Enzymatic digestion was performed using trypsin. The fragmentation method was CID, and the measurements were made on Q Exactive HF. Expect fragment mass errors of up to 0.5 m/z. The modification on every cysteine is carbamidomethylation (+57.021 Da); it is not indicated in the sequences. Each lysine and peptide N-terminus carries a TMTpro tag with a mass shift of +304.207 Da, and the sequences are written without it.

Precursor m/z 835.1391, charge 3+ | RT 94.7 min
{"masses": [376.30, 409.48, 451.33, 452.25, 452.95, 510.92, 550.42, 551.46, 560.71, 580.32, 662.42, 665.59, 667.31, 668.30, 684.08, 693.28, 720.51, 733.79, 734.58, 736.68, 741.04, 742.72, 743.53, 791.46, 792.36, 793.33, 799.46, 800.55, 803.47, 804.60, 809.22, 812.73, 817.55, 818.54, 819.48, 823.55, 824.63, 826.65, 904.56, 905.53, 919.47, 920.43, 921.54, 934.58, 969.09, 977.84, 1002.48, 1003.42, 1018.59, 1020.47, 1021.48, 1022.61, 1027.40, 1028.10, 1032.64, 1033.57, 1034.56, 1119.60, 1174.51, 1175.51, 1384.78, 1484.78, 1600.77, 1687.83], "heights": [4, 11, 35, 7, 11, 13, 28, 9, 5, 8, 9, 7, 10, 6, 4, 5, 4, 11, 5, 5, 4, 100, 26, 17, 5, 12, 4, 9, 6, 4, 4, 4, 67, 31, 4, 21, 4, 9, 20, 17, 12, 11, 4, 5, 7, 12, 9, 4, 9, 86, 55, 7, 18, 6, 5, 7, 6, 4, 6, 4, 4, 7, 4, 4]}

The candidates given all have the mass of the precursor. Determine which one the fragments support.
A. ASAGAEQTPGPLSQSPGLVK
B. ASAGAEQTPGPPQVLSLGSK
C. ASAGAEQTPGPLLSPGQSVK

Choice A, ASAGAEQTPGPLSQSPGLVK. Series b and y, matched ions: 21 for A, 12 for B and 16 for C.

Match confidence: 99%
What each peak is: 451.33 y1, 550.42 y2, 720.51 y4, 817.55 y5, 409.48 y5²⁺, 904.56 y6, 452.95 y6²⁺, 1032.64 y7, 1119.60 y8, 665.59 y10²⁺, 742.72 y12²⁺, 793.33 y13²⁺, 376.30 b1, 662.42 b5, 791.46 b6, 919.47 b7, 1020.47 b8, 510.92 b8²⁺, 1174.51 b10, 1384.78 b12, 977.84 b18²⁺, 1027.40 b19²⁺, 799.46 y5-H2O, 1002.48 b8-H2O, 800.55 b14²⁺ or y5-NH3, 452.25 y1 13C, 551.46 y2 13C, 792.36 b6 13C, 818.54 y5 13C, 1021.48 b8 13C, 1175.51 b10 13C